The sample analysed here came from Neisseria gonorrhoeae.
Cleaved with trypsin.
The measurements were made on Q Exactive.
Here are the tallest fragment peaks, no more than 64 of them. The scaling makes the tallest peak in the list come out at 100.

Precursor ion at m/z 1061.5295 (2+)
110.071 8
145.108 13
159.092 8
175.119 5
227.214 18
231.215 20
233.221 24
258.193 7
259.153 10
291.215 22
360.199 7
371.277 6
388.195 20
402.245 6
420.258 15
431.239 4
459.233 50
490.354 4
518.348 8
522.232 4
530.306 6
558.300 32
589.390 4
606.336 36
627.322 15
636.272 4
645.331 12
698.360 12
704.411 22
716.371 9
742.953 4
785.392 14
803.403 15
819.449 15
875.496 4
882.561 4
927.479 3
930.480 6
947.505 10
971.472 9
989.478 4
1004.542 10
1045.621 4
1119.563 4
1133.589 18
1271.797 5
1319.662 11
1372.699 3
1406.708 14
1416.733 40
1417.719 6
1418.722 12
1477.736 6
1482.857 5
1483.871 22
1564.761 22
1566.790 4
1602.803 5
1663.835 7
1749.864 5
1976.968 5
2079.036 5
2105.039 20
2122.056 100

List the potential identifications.
* (itraq4)-NEAVSASWWQNVWEK(itraq4) (prob. 0.99)

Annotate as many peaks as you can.
145.108 cleaved tag
159.092 immonium W
259.153 b(1)
291.215 y(1)
360.199 a(2)
388.195 b(2)
402.245 y(2)-H2O
420.258 y(2)
431.239 a(3)
459.233 b(3)
530.306 a(4)
558.300 b(4)
606.336 y(3)
627.322 b(5)-H2O
645.331 b(5)
698.360 b(6)-H2O
716.371 b(6)
785.392 b(7)-H2O
803.403 b(7)
819.449 y(5)
930.480 y(6)-NH3
947.505 y(6)
971.472 b(8)-H2O
989.478 b(8)
1133.589 y(7)
1319.662 y(8)
1406.708 y(9)
1477.736 y(10)
1564.761 y(11)
1663.835 y(12)
2122.056 parent
Apparently also in the isolation window: (itraq4)-LLFADPTVDESTGQITLR/2 at m/z 1060.57, with y(1) 175.119, b(2) 371.277, b(3) 518.348, b(5) 704.411, y(8) 875.496, y(9) 1004.542, y(10) 1119.563, y(13) 1416.733, y(15) 1602.803, y(16) 1749.864